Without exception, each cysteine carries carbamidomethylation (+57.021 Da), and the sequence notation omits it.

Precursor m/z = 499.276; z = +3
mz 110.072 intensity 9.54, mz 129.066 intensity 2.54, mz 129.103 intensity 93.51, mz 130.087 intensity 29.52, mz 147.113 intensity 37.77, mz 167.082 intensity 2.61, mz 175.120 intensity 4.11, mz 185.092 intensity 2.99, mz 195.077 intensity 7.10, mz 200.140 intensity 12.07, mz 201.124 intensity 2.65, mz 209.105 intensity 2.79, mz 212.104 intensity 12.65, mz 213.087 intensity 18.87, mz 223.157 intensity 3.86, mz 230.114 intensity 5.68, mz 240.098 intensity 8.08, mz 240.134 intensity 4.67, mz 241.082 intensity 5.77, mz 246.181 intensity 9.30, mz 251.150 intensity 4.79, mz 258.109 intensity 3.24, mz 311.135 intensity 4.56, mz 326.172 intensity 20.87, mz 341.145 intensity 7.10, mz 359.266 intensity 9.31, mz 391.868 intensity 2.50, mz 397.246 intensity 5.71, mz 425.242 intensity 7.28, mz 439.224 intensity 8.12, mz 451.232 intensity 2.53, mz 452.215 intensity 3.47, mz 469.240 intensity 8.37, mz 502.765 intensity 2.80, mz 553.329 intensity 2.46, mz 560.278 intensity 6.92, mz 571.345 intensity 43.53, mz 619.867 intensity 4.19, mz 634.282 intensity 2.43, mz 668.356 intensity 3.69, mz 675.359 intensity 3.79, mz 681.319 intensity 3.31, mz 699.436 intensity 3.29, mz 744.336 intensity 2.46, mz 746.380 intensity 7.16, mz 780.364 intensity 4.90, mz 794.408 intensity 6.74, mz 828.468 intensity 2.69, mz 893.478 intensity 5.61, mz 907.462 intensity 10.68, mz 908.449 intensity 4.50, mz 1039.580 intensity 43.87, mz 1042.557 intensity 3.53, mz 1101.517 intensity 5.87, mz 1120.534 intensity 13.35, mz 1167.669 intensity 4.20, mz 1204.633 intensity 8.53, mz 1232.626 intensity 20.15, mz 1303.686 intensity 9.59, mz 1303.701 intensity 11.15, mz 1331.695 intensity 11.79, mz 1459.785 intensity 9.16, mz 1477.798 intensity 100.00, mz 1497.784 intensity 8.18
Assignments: y1-H2O = 129.103, y1-NH3 = 130.087, y1 = 147.113, internal PD-CO = 185.092, internal AK = 200.140, internal PN = 212.104, internal PD = 213.087, a2 = 230.114, b2-H2O = 240.098, b2-NH3 = 241.082, y2 = 246.181, b2 = 258.109, b3-H2O = 311.135, internal PDL = 326.172, internal PNE = 341.145, y3 = 359.266, internal PDLV = 425.242, b4-H2O = 439.224, internal KPNE = 469.240, b9-H2O 2+ = 502.765, y5-H2O = 553.329, b10-H2O 2+ = 560.278, y5 = 571.345, y11 2+ = 619.867, b12 2+ = 675.359, internal PNEKPD = 681.319, y6 = 699.436, b7-NH3 = 780.364, b8-H2O = 907.462, b8-NH3 = 908.449, y9 = 1039.580, b10-NH3 = 1120.534, y10 = 1167.669, b11-H2O = 1232.626, b12-H2O = 1331.695
Assignment: QEAKPNEKPDLVK (near certain, 99%)
PTMs: none
Molecular formula: C65H110N18O22
Theoretical neutral mass: 1494.8042 Da
Explained intensity: 67%
Cleavages seen: 8 of 12
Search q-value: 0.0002
Source protein: 40S ribosomal protein S15 (SMACR_00248, A0A8S9A7A4)
Organism: Sordaria macrospora

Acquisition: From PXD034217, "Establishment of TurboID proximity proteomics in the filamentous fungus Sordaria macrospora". Biological source: Sordaria macrospora. The study establishes TurboID-based proximity labeling (BioID) in the filamentous fungus Sordaria macrospora, using the STRIPAK complex interactor SCI1 as bait. Four biological replicates of a deletion strain complemented with SCI1-TurboID and four of a control strain expressing free TurboID were biotin-boosted, and biotinylated proteins were affinity-enriched and quantified label-free. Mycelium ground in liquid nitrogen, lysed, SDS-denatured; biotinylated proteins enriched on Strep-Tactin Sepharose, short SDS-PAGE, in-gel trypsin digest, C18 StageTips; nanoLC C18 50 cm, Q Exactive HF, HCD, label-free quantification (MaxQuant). Sample details: material: mycelium; medium: Sordaria Westergaard's medium with 50 nM biotin and 40 mg/L arginine; time: 4 days growth; treatment: biotin boost 10 µM, 30 min; extract: biotin affinity purification (Strep-Tactin). Protease used: trypsin. The peptides were measured on Q Exactive HF. These are deconvoluted peaks, so an ion of higher charge, the precursor included, can appear at its 1+ m/z.